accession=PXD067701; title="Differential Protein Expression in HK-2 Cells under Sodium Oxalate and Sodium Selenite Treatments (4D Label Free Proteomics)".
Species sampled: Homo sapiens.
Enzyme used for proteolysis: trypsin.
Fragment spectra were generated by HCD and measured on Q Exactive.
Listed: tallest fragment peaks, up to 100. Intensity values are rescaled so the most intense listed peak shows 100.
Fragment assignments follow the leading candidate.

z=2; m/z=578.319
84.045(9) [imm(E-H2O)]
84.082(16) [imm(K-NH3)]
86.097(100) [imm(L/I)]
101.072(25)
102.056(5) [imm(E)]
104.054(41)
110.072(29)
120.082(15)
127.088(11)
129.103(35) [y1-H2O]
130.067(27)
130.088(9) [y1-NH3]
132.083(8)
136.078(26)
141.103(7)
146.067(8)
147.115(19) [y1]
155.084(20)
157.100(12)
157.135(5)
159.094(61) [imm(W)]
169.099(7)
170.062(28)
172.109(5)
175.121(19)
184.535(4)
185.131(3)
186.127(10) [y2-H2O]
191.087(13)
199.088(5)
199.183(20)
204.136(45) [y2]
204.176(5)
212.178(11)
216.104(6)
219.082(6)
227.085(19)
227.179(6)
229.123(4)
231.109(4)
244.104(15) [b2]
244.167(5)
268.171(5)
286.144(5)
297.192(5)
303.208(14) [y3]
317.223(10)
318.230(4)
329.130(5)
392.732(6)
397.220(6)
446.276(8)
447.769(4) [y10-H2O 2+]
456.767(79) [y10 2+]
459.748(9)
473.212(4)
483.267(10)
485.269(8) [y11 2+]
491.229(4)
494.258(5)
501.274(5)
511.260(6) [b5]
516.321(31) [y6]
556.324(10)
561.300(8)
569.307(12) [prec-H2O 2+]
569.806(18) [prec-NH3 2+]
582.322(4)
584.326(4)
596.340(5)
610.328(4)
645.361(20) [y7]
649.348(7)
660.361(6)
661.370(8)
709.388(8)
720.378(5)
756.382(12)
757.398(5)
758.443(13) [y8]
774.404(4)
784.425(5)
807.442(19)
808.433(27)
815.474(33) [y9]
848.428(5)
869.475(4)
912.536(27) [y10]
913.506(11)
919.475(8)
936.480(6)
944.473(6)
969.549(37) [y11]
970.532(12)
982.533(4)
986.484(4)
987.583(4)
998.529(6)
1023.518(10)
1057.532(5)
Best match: WGPGLEGGVVGK
Posterior probability: 0.99
Mods: none
Molecular formula: C53H82N14O15
Matched intensity: 46%
Bonds covered: 9 of 11
Protein: Filamin-A (FLNA, P21333)
Position in protein: 582-593
Specificity: one end was not made by the enzyme
Order not shown by the fragments: G7-V9